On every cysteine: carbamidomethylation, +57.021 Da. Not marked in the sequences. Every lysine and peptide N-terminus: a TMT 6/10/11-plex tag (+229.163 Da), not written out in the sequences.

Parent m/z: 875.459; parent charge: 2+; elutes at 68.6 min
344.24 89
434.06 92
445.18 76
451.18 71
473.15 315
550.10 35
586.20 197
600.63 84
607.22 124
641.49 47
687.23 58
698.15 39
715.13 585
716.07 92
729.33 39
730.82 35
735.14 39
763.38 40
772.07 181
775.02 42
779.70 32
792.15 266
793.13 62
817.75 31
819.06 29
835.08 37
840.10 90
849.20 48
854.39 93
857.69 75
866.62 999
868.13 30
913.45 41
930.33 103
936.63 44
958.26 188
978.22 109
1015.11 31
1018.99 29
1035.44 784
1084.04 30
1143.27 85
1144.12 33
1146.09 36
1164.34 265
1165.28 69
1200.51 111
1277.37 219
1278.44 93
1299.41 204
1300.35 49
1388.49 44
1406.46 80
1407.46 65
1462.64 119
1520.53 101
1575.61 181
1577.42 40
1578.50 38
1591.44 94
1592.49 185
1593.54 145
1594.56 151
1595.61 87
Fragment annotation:
mz,ion
451.18,y3
550.10,y4
607.22,y5
735.14,y6
792.15,y7
978.22,y8
1035.44,y9
1164.34,y10
1277.37,y11
1406.46,y12
344.24,b1
473.15,b2
586.20,b3
715.13,b4
772.07,b5
958.26,b6
1015.11,b7
1143.27,b8
1200.51,b9
1299.41,b10
1462.64,b11
1575.61,b12
434.06,y3-17
1388.49,y12-18
698.15,b4-17
445.18,a2
687.23,a4
930.33,a6
866.62,precursor-18^2
716.07,b4 M+1
793.13,y7 M+1
1144.12,b8 M+1
1165.28,y10 M+1
1278.44,y11 M+1
1300.35,b10 M+1
1407.46,y12 M+1
What it could be:
* NELEGWGQGVYIR	99%
Elemental formula: C76[13C]4H121N20[15N]O23
Calculated mass: 1748.9049 Da
Precursor neutral mass: 1748.903 Da

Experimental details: This sample is of Mus musculus origin. The proteins underwent trypsin digestion. Ion dissociation was performed by CID. Fragment tolerance: 0.5 m/z.